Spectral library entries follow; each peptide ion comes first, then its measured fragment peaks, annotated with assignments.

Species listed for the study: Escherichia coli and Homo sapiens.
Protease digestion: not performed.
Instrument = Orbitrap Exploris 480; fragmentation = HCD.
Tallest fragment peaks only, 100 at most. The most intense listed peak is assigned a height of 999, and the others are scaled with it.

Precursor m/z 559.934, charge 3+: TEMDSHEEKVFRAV
110.071 456 immonium H
120.081 460 immonium F
127.087 51
129.102 999
130.065 182
132.102 55
134.993 83
136.076 337
140.071 109
143.118 49
155.082 53
156.077 200
159.076 57
159.092 251
166.061 68
168.066 86
173.129 67
185.092 149
185.165 76
191.103 117
200.103 84
201.124 49
203.103 552 a2
213.087 50 b2-18
221.095 52
225.098 51
226.120 52
229.093 71
231.097 298 b2
240.135 48
251.150 100
253.093 81
328.162 86
329.163 93
366.177 65
410.706 46
470.966 257
480.274 47 y8-18^2+
492.294 143 y4
511.294 52
513.317 50
516.967 128
520.245 61
522.967 253
538.265 79
539.294 87
545.296 57
551.294 59
554.986 225
557.805 118 y9^2+
591.364 155 y5
601.320 269 y10^2+
615.307 245
617.329 50
621.348 65
636.320 72
636.823 135
650.823 191
654.692 177
657.869 187
658.832 243 y11^2+
660.362 48
674.818 49
676.347 70
679.366 57
680.029 57
681.341 46
692.388 52
692.862 49
694.373 60
697.424 53
698.403 46
706.375 84
715.372 166
715.855 56
716.350 57
719.464 106 y6
724.354 705 y12^2+
729.383 46
740.358 54
745.389 49
755.383 53
766.416 50
779.871 88 y13-18^2+
780.372 93 y13-17^2+
788.877 156 y13^2+
797.423 53
797.732 61
798.077 48
798.478 58
801.932 89
803.407 45
810.447 59
820.405 83
836.415 57
848.502 150 y7
877.945 61
897.553 55
977.543 178 y8
1159.661 81
Est. probability: 99%

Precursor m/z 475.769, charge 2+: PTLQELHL
110.071 879 immonium H
115.087 26
116.071 26
120.081 257
129.102 406
130.066 43
132.102 52 y1
136.076 168
143.118 56
145.097 24
153.103 49
156.077 55
157.097 27
159.092 45
166.061 30
171.113 827 a2
171.132 26
173.092 27
181.097 350 b2-18
187.144 118 internal TL-28
197.129 41 internal TL-18
197.165 33
199.108 563 b2
201.124 30
215.139 60 internal TL
223.155 73
225.123 33
226.119 28
234.124 34
242.151 79 internal LQ
251.150 227 y2-18
258.108 85 internal QE
269.161 996 y2
294.181 139 b3-18
312.194 57 b3
329.219 24
343.198 56 internal TLQ
353.184 42 internal LQE-18
371.192 192 internal LQE
380.194 64 internal ELH
382.245 242 y3
388.224 38
393.252 26
396.225 158
405.247 28
410.222 176 b7^2+
419.223 80
419.731 31
439.252 24
440.252 104 b4
454.237 26
466.764 25 prec-18^2+
467.263 43
469.582 30
472.237 105 internal TLQE
482.223 30
484.279 49 internal LQEL
491.224 34
493.280 58 y4-18
496.298 26
508.252 55 internal QELH
511.288 175 y4
541.294 32
551.284 49 b5-18
552.276 25
557.329 32
567.313 29
569.294 245 b5
571.339 26
573.333 25
576.302 61
582.818 32
585.326 71
586.317 25
593.340 110
603.336 30
621.336 302 y5-18
622.323 313 y5-17
625.837 38
626.336 63
639.346 341 y5
654.381 82 a6
664.366 38 b6-18
677.366 28
682.374 174 b6
694.388 109
704.373 49
712.413 26
722.382 197
734.423 75 y6-18
740.400 60
752.255 29
752.431 828 y6
802.425 39
819.439 62 b7
820.411 46
835.471 144 y7-18
837.454 31
853.477 999 y7
863.458 90
Est. probability: 99%